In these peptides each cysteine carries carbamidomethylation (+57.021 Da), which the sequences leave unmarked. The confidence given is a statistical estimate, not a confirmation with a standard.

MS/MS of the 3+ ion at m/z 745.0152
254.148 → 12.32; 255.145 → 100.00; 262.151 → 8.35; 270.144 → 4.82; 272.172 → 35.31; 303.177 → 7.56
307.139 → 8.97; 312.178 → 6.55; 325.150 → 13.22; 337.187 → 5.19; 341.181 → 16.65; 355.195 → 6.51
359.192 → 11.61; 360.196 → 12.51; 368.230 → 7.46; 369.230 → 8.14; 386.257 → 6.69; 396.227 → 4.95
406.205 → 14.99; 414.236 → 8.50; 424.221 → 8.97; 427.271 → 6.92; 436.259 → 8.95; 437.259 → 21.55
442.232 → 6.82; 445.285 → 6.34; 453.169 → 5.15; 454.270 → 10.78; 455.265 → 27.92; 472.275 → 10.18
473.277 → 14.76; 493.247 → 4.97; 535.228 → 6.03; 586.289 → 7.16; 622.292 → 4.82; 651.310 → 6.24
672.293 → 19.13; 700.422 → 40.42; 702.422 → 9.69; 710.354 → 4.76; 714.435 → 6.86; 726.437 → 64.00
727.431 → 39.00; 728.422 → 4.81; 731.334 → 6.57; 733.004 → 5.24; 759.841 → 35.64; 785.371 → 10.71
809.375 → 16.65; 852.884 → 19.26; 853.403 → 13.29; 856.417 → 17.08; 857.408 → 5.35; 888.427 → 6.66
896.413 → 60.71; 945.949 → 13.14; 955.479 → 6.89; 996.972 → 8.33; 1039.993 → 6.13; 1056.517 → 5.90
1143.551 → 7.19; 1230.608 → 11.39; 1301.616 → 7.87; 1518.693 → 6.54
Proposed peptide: GPSTVSSVGCASSTVALHEACR - 99%
Modified residues: only the fixed ones; Molecular formula: C89H149N29O34S2; Theoretical neutral mass: 2232.0263 Da; Share of listed intensity explained: 34%; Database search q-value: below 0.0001; From protein: Polyketide synthase type I (MXAN_4301, Q1D4E7); Location: 190-211; Protein's organism: Myxococcus xanthus
Matched peaks:
* 325.150 = b4-H2O
* 359.192 = int(STVA)
* 414.236 = a5
* 424.221 = b5-H2O
* 442.232 = b5
* 535.228 = y4
* 651.310 = y12 2+
* 672.293 = y5
* 731.334 = y13 2+
* 759.841 = y14 2+
* 785.371 = y6
* 809.375 = y15 2+
* 852.884 = y16 2+
* 856.417 = y7
* 896.413 = y17 2+
* 945.949 = y18 2+
* 955.479 = y8
* 1039.993 = y20 2+
* 1056.517 = y9
* 1143.551 = y10
* 1230.608 = y11
* 1301.616 = y12
* 1518.693 = y14

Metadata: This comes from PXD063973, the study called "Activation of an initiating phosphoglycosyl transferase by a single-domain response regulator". Species sampled: Myxococcus xanthus DK 1622. Recorded for this sample: strain: DK1622 background; material: cells. The protease used was trypsin. Spectra were acquired by HCD fragmentation; the instrument was Orbitrap Exploris 480.